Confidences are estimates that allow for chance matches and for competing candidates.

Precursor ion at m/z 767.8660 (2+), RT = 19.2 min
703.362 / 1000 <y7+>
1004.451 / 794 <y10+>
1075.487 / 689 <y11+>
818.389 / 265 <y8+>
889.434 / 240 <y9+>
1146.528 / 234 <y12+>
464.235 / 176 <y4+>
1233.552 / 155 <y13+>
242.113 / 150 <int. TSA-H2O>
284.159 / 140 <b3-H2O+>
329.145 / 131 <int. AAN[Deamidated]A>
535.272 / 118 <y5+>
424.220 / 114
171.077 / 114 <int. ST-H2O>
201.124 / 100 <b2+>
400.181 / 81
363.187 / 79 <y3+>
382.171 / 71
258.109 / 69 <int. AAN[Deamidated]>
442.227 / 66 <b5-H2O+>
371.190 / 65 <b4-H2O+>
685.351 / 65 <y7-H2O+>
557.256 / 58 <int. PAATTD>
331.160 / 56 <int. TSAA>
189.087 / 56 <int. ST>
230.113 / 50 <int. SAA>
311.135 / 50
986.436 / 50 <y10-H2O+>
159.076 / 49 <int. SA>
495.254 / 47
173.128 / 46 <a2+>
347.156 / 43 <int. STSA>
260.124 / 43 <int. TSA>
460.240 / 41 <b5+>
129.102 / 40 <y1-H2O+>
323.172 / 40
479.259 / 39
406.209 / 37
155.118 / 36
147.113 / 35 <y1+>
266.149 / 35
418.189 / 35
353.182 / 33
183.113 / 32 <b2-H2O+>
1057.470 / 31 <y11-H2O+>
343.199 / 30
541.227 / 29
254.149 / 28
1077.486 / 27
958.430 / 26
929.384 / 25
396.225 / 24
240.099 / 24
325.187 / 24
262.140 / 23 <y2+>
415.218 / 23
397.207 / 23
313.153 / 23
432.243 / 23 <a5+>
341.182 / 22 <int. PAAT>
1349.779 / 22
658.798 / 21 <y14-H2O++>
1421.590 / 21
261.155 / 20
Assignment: LSTSAAN[Deamidated]ADPAATTDK
Chance of being right: 99%
Elemental formula: C62H103N17O28
Calculated mass: 1533.7158 Da
Precursor mass error: +1.0 ppm
Matched intensity: 84%
Backbone bonds with an ion: 13 of 15
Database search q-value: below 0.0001
Protein match: Uncharacterized protein (SMACR_01839, A0A8S9A0M4)
Protein's organism: Sordaria macrospora
Observed mass: 1533.717 Da
Order taken from the database: L1-S2, P10-A11

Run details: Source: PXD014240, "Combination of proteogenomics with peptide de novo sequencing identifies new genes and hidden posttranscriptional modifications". The sample analysed here came from Sordaria macrospora. Experimental condition: strain: R19027 (wild type); genotype: wild type; genome: PRJNA391581; material: mycelium; time: 7 days; medium: BMM liquid medium; method: trypsin digestion, pH 8. The protease here was trypsin.